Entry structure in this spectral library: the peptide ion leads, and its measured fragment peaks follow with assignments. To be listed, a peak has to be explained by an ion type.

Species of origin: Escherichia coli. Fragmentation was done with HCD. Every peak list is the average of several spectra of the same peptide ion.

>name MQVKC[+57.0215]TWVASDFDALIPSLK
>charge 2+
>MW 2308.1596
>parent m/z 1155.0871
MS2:
120.081|44 imm F
129.102|66 y1-H2O
130.086|26 y1-NH3
147.113|70 y1
159.091|800 imm W
167.081|31 PS-H2O internal
171.112|20 VA internal
173.128|16 SL-CO internal
185.092|39 PS internal
185.128|19 AL internal
201.123|21 SL internal
242.186|18 y2-H2O
258.160|171 WV-CO internal
260.139|19 TW-CO internal
260.196|78 y2
270.123|22 TW-H2O internal
286.155|76 WV internal
288.134|51 TW internal
300.155|25 DAL internal
329.218|22 y3-H2O
334.139|23 FDA internal
341.160|414 b3-H2O
347.229|61 y3
387.200|25 TWV internal
426.269|65 y4-H2O
444.281|999 y4
447.225|18 FDAL internal
449.165|34 DFDA internal
458.239|99 TWVA internal
465.162|29 SDFD internal
557.364|111 y5
670.450|31 y6
741.487|53 y7
856.514|38 y8
1205.644|137 y11
1276.685|214 y12
$$$$
Conf.: 0.99

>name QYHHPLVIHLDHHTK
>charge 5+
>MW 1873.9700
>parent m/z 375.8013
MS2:
130.086|560 y1-NH3
136.076|802 imm Y
147.113|657 y1
193.113|880 y3 2+
230.150|248 y2-H2O
248.160|887 y2
261.643|957 y4 2+
274.118|527 b2-H2O
319.158|408 y5 2+
367.204|518 y9 3+
380.185|263 b6-NH3 2+
385.220|730 y3
411.178|999 b3-H2O
412.162|870 b3-NH3
429.189|373 b3
435.219|429 y7-H2O 2+
444.228|866 y7 2+
548.236|462 b4-H2O
549.221|932 b4-NH3
550.301|351 y9 2+
637.306|514 y5
750.390|408 y6
887.453|229 y7
$$$$
Conf.: 0.99

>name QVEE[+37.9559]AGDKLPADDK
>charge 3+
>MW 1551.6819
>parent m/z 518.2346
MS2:
101.071|256 a1
102.055|520 imm E
129.102|816 y1-H2O
130.087|554 y1-NH3
147.113|831 y1
200.139|470 a2
210.123|264 b2-H2O
211.108|166 b2-NH3
262.140|999 y2
273.133|196 y5 2+
284.124|200 PAD internal
339.165|172 b3-H2O
377.166|246 y3
399.150|235 PADD internal
439.665|350 b8-NH3 2+
448.214|168 y4
545.256|630 y5
589.750|162 y11-H2O 2+
637.263|169 b12-H2O 2+
637.769|188 b12-NH3 2+
652.225|293 b6
654.274|286 y12-H2O 2+
663.281|154 y12 2+
767.250|174 b7
$$$$
Conf.: 0.99